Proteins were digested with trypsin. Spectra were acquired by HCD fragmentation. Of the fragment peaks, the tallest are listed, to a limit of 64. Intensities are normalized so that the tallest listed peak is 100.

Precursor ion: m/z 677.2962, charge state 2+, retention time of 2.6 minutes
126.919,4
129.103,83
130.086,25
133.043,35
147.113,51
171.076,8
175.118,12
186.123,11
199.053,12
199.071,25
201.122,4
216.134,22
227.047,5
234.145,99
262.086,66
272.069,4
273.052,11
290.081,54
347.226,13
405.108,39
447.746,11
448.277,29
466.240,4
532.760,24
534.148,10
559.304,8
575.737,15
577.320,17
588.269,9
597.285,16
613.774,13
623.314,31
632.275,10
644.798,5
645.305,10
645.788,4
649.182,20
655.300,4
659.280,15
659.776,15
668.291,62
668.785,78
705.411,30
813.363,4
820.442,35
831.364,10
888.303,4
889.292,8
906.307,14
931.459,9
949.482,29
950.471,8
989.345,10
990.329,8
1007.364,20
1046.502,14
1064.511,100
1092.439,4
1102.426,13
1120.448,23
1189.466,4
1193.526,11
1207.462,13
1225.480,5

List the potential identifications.
1) C[Carbamidomethyl]EDEDKETLSK (prob. 99%)

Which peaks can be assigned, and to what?
y1-H2O	129.103
y1-NH3	130.086
a1	133.043
y1	147.113
internal LS	201.122
y2-H2O	216.134
y2	234.145
a2	262.086
b2-H2O	272.069
b2	290.081
y3	347.226
b3	405.108
y4	448.277
y8-H2O 2+	466.240
y9 2+	532.760
b4	534.148
y5-H2O	559.304
y5	577.320
y10 2+	597.285
b5	649.182
prec-H2O 2+	668.291
prec-NH3 2+	668.785
y6	705.411
y7	820.442
b7-H2O	888.303
b7-NH3	889.292
y8	949.482
b8-H2O	989.345
b8-NH3	990.329
b8	1007.364
y9-H2O	1046.502
y9	1064.511
b9	1120.448
b10-H2O	1189.466